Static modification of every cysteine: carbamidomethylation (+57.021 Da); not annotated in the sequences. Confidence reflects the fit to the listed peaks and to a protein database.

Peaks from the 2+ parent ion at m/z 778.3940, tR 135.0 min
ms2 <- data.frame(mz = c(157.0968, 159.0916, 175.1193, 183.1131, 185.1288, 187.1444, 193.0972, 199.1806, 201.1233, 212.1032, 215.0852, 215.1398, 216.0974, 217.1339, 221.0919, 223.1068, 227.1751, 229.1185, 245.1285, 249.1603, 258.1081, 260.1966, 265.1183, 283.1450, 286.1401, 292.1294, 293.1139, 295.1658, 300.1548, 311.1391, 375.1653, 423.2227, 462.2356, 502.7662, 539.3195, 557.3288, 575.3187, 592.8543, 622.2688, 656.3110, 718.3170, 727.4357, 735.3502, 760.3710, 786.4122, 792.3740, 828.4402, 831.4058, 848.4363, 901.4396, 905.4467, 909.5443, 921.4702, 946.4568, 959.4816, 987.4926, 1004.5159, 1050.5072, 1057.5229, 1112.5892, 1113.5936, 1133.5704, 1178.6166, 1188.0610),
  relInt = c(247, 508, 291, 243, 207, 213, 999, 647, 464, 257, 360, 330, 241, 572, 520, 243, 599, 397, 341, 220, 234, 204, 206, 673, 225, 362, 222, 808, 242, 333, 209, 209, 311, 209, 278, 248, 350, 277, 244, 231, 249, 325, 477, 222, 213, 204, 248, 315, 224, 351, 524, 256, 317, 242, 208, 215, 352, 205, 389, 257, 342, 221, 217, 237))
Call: IIYNACIGVEAGYL, 0.99
Error: -1.1 ppm
Share of listed intensity explained: 32%
Bonds covered: 8 of 13
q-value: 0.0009
Species: Aquifex aeolicus
Fragment matches: 199.18 is a2, 227.18 is b2, 258.11 is internal EAG, 286.14 is internal GVE, 292.13 is internal AGY, 295.17 is y2, 300.15 is internal VEA, 423.22 is y4, 462.24 is internal IYNA, 575.32 is b5, 718.32 is b6-NH3, 735.35 is b6, 831.41 is b7-NH3, 848.44 is b7, 905.45 is b8, 987.49 is b9-NH3, 1004.52 is b9, 1133.57 is b10

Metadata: Sample origin: Aquifex aeolicus. The peptides result from digestion with trypsin. MS2 spectra: HCD, acquired on Q Exactive.